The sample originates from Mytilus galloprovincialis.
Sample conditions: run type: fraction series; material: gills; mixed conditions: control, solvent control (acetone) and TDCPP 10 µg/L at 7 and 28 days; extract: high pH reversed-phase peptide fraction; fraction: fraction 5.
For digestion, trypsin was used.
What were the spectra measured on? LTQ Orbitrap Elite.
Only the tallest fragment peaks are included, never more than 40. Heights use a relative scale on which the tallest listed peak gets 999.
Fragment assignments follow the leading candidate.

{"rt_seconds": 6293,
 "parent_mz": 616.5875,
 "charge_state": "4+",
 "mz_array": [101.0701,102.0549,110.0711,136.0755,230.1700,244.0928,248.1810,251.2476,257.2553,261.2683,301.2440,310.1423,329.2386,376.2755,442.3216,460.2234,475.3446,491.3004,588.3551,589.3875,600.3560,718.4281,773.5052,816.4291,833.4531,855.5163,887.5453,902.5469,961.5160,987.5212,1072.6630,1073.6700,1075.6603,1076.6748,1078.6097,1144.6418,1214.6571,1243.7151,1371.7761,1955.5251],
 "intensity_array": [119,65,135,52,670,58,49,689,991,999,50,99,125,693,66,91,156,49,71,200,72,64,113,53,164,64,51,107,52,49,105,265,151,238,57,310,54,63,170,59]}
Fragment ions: [(376.28, "y1"), (475.34, "y2"), (589.39, "y3"), (718.43, "y4"), (833.45, "y5"), (961.52, "y6"), (887.55, "b4"), (1144.64, "b6"), (1243.72, "b7"), (1371.78, "b8"), (816.43, "y5-NH3"), (101.07, "Imm-Q"), (102.05, "Imm-E"), (230.17, "tag ion")]
Proposed peptides:
1) [TMT6plex]-GK[TMT6plex]WGQEVQMQDENVK[TMT6plex] (very strong)
Monoisotopic mass: 2462.3196 Da; Precursor error: +0.5 ppm; Share of listed intensity explained: 37%; Species: Mytilus galloprovincialis; Precursor neutral mass: 2462.321 Da; Stretches of unproven order: G1-G4, Q5-E6